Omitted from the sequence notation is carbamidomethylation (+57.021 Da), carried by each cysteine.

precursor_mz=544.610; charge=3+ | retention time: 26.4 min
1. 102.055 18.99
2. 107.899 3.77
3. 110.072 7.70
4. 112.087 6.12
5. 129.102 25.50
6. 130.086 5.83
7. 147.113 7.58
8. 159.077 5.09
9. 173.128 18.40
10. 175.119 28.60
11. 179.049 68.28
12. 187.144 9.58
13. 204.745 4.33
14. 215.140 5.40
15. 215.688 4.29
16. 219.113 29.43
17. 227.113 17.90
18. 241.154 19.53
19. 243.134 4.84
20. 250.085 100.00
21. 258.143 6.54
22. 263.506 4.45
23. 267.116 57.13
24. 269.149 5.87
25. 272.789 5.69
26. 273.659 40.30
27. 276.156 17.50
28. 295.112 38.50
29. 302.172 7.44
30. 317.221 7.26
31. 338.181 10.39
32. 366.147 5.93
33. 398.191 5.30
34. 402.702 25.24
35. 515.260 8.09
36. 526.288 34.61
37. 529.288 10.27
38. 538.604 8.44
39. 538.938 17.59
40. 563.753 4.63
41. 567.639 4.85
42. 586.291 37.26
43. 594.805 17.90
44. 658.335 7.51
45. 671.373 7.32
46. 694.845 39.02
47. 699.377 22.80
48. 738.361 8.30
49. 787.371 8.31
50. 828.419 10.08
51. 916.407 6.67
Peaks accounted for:
175.119 y1
273.659 y4^2
338.181 y5^2
402.702 y6^2
594.805 y10^2
694.845 y12^2
515.260 b5
586.291 b6
699.377 b7
828.419 b8
529.288 y4-17
658.335 y5-17
787.371 y6-17
916.407 y7-17
227.113 b2-17
538.604 precursor-18^3
538.938 precursor-17^3
102.055 immonium E
112.087 immonium R-17
Rank 1: SRAEAALEEESRQR
Posterior probability: 99%
PTMs: none; Calculated mass: 1630.8023 Da; Matched intensity: 39%; Precursor neutral mass: 1630.808 Da

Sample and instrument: The specimen is from Homo sapiens. Recorded for this sample: run type: fraction series; material: kidney cortex biopsy, pooled; fraction: gel slice 13. The protein sample was treated with trypsin for digestion. Run on Q Exactive HF.